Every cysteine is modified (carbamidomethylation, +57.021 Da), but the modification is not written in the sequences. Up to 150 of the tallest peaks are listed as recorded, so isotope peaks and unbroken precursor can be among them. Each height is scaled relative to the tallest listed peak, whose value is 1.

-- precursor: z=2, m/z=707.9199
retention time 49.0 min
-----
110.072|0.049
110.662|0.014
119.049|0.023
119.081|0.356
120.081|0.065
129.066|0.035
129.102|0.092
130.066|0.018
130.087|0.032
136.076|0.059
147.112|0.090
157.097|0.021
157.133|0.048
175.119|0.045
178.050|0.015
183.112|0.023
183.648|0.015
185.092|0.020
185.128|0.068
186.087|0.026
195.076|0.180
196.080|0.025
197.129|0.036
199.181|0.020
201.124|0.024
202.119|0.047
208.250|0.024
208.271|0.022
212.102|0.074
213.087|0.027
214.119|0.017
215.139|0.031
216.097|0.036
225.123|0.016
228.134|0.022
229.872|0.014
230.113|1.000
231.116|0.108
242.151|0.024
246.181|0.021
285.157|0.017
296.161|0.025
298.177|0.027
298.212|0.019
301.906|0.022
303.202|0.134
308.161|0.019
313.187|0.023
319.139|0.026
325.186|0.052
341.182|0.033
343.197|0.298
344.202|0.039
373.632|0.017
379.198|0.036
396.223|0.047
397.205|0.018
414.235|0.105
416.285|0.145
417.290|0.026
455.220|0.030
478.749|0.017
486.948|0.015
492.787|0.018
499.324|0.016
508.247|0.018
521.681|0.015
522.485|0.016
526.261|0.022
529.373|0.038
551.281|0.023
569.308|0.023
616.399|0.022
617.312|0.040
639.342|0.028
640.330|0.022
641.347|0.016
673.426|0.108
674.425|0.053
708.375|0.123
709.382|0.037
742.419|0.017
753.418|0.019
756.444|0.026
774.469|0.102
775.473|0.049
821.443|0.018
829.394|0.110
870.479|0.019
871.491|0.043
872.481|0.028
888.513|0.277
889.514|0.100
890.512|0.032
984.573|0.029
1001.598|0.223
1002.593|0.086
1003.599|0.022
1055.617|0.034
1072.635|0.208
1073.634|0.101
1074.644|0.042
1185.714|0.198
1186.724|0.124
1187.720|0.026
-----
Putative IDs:
  TQLALNTGSILGVK (prob. 0.99)
Modified residues: none
Chemical formula: C62H111N17O20
Calculated monoisotopic mass: 1413.8191 Da
Mass error: +4.3 ppm
Explained intensity: 69%
Bonds covered: 12 of 13
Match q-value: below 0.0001
Precursor neutral mass: 1413.825 Da
Order not fixed by the main ion series: T1-Q2
Peaks accounted for: y1-H2O 129.102 | y1-NH3 130.087 | y1 147.112 | int GV 157.097 | int LA-CO 157.133 | int SI-H2O 183.112 | int LA 185.128 | int SI 201.124 | a2 202.119 | b2-H2O 212.102 | b2-NH3 213.087 | int NT 216.097 | int LN 228.134 | b2 230.113 | b2+i 231.116 | int QL 242.151 | y2 246.181 | int LAL 298.212 | y3 303.202 | int QLA 313.187 | b3-H2O 325.186 | b3 343.197 | b3+i 344.202 | b4-H2O 396.223 | b4-NH3 397.205 | b4 414.235 | y4 416.285 | y4+i 417.290 | y10-NH3²⁺ 492.787 | y5 529.373 | y6 616.399 | y7 673.426 | y7+i 674.425 | y8 774.469 | y8+i 775.473 | y9-NH3 871.491 | y9 888.513 | y9+i 889.514 | y9+2i 890.512 | y10-NH3 984.573 | y10 1001.598 | y10+i 1002.593 | y10+2i 1003.599 | y11-NH3 1055.617 | y11 1072.635 | y11+i 1073.634 | y11+2i 1074.644 | y12 1185.714 | y12+i 1186.724 | y12+2i 1187.720

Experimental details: The digestion used trypsin. Fragmentation by HCD; spectra measured on Q Exactive.